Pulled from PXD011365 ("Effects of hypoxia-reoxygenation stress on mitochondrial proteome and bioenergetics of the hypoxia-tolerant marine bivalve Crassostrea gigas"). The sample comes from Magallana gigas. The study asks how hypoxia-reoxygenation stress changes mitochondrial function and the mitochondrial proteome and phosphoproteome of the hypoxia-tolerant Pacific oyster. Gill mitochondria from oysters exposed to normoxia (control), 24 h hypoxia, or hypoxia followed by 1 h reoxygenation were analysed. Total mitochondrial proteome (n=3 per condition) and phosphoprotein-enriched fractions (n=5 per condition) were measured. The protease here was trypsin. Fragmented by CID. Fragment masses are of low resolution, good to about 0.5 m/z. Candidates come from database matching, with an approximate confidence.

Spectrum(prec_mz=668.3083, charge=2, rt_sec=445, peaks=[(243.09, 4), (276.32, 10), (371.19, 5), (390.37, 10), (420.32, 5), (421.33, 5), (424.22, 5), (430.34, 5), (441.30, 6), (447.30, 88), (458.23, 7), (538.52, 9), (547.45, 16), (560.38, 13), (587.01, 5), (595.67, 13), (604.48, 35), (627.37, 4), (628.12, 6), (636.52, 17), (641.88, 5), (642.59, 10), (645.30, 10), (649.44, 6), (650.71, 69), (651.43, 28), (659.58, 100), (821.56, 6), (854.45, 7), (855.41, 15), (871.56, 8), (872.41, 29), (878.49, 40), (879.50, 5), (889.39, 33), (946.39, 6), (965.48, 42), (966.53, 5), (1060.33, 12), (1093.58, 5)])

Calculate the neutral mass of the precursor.
Taking the proton mass 1.00728 off the m/z and then multiplying by 2 gives 1334.602 Da.

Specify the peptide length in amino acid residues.
13 residues in total.

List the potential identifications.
{"GANQSGM(ox)NIGNTR": 0.99}

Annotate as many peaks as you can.
parent-H2O++: 659.58
y4: 447.30
y9: 965.48
y8: 878.49
y11++: 604.48
b9: 889.39
b9-NH3: 872.41
y10++: 547.45
y5: 560.38
y3: 390.37
y2: 276.32
b7-NH3: 645.30
y10-H2O++: 538.52
b9-H2O: 871.56
b5: 458.23
y7: 821.56
b10: 946.39
b5-NH3: 441.30
b4: 371.19
y9 isotope: 966.53
y8 isotope: 879.50
y10: 1093.58
b3: 243.09

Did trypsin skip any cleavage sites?
Count: 0.

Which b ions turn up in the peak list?
b3, b4, b5, b9 and b10.

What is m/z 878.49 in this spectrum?
You are looking at y8 at m/z 878.49, which corresponds to the last 8 residues (GMNIGNTR), charge 1+.